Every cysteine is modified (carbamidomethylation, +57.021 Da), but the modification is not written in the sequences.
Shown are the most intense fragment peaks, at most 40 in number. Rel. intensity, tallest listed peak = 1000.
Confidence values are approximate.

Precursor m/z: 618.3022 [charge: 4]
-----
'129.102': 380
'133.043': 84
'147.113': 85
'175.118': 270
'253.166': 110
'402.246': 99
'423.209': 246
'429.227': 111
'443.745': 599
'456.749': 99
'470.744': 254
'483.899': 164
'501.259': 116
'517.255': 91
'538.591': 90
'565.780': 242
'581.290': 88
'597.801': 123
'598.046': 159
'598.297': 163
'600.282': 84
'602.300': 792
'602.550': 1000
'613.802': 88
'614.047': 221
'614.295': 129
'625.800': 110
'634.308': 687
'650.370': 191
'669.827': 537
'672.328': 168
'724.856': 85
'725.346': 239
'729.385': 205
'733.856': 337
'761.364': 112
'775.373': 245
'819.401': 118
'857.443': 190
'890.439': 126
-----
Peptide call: LRDKTDGAM(ox)QAHEDAQREVQR
Estimated probability: 99%
Modifications: oxidation on M9; Calculated mass: 2469.1779 Da; Error: +0.7 ppm; Bonds covered: 10 of 20; Protein's organism: Homo sapiens
Fragment assignments: 175.118: y1, 253.166: b2-NH3, 402.246: y3, 423.209: y10+++, 429.227: b8++, 443.745: y7++, 501.259: y8++, 538.591: y13+++, 565.780: y9++, 602.300: precursor-CH4SO++++, 602.550: precursor-CH4SO++++ isotope, 613.802: precursor-H2O++++, 614.047: precursor-NH3++++, 614.295: precursor-NH3++++ isotope, 625.800: y10-NH3++, 634.308: y10++, 669.827: y11++, 724.856: y12-H2O++, 725.346: y12-NH3++, 729.385: b6, 733.856: y12++, 857.443: b8

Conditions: Taxon: Homo sapiens. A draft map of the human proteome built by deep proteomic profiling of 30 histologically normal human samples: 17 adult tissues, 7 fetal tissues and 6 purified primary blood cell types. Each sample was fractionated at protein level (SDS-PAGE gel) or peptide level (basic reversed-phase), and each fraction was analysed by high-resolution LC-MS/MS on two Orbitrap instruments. Conditions of this sample: clinical group: histologically normal; time: fetal; material: heart; extract: basic reversed-phase peptide fractionation; method: basic reversed-phase fractionation, LTQ Orbitrap Elite; fraction: 04. The sample was digested using trypsin. Ion dissociation was performed by HCD.